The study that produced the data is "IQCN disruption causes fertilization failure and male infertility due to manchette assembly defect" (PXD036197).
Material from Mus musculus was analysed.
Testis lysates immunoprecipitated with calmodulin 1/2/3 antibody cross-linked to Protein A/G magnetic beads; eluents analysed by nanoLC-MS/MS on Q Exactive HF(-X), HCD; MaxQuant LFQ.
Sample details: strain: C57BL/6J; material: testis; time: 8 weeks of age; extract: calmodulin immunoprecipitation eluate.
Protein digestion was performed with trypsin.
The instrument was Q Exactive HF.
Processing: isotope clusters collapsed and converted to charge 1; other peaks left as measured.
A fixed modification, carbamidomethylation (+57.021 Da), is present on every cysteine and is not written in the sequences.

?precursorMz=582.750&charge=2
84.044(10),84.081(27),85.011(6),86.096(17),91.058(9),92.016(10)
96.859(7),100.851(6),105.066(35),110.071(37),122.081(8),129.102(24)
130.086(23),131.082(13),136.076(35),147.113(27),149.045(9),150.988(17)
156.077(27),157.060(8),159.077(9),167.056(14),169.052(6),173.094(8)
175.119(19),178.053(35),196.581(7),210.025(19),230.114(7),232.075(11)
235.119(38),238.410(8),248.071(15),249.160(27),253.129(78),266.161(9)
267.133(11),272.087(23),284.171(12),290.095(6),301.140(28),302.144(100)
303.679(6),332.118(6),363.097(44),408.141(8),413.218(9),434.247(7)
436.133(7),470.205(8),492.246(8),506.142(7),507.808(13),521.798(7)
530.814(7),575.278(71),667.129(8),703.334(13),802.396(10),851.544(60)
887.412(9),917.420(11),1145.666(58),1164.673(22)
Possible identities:
1) SCDVQPSSER | very likely
Mods: only the fixed ones; Calculated monoisotopic mass: 1163.4877 Da; Cleavages seen: 5 of 9; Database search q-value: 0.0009; Protein match: Sperm-associated antigen 8 (Spag8, Q3V0Q6); Residues: 14-23; Taxon: Mus musculus; Residues the ladder does not order: S1-C2, P6-E9
Ion assignments: {"y_5": 575.278, "b_3": 363.097, "y_1": 175.119, "b_2": 248.071, "y_6": 703.334, "y_8": 917.420, "y_7": 802.396, "imm E-H2O": 84.044}